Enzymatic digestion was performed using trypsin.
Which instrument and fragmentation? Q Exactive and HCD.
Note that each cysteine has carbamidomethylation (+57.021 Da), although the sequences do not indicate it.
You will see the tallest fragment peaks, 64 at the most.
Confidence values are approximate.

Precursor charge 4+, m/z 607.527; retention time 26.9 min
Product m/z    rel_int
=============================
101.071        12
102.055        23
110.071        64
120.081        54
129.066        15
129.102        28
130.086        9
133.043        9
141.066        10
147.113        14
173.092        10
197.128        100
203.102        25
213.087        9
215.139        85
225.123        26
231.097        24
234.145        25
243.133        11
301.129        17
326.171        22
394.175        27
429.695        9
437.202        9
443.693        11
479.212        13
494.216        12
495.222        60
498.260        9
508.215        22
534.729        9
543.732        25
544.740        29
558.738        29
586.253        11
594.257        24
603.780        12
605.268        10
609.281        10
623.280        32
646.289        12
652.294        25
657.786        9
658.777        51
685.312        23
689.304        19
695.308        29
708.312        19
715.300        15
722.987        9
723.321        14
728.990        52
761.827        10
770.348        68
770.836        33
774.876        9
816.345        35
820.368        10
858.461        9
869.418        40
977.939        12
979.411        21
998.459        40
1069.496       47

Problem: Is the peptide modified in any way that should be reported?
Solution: Nope.

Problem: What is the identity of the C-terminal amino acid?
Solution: It is lysine (K).

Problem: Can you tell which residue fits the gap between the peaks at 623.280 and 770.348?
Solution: Taking the difference yields 147.068, in agreement with phenylalanine (F), residue mass 147.068.

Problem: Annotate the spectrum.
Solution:
101.071 → Q immonium
102.055 → a1
110.071 → H immonium
120.081 → F immonium
129.102 → y1-H2O
130.086 → y1-NH3
133.043 → C(cam) immonium
147.113 → y1
203.102 → int TE-CO
213.087 → int TE-H2O
215.139 → a2
225.123 → b2-H2O
231.097 → int TE
234.145 → y2
243.133 → b2
301.129 → int YH
326.171 → b3-H2O
394.175 → y3
495.222 → y4
603.780 → y10²⁺
605.268 → y5-H2O
609.281 → y15³⁺
623.280 → y5
652.294 → y16³⁺
685.312 → y11²⁺
695.308 → y17³⁺
728.990 → y18³⁺
770.348 → y6
770.836 → b13-H2O²⁺
820.368 → b14-H2O²⁺
869.418 → y7
977.939 → y16²⁺
998.459 → y8
1069.496 → y9

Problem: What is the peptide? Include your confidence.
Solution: ELTEEQGRDYHAEVFQTCSK
ID confidence: 0.99